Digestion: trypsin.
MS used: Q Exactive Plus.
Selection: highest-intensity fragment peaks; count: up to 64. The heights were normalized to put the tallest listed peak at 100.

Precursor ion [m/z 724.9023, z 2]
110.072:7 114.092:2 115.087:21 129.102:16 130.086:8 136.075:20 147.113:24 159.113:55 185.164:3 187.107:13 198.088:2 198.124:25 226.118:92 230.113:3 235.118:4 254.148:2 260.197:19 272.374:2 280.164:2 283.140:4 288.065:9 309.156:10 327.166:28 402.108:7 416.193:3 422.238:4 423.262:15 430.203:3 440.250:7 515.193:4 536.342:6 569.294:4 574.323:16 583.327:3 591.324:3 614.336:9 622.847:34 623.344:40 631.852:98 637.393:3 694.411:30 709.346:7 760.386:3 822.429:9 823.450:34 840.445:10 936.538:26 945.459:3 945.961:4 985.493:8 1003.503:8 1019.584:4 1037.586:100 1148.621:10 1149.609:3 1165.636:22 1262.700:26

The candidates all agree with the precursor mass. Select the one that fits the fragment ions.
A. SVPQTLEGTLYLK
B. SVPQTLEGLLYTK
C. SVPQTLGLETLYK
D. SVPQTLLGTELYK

A fits best. The counts of b and y ions that match are 14 for A, 11 for B, 10 for C and 10 for D.

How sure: 0.99
Peak assignments:
147.113 → y1
260.197 → y2
423.262 → y3
536.342 → y4
637.393 → y5
694.411 → y6
823.450 → y7
936.538 → y8
1037.586 → y9
1165.636 → y10
583.327 → y10^2
1262.700 → y11
631.852 → y11^2
187.107 → b2
129.102 → y1-H2O
130.086 → y1-NH3
1019.584 → y9-H2O
1148.621 → y10-NH3
574.323 → y10-H2O^2
622.847 → y11-H2O^2
623.344 → y11-NH3^2
159.113 → a2
198.124 → internal PQ-CO
226.118 → internal PQ
230.113 → internal QT
309.156 → internal PQT-H2O
327.166 → internal PQT
440.250 → internal PQTL
569.294 → internal PQTLE
136.075 → Y immonium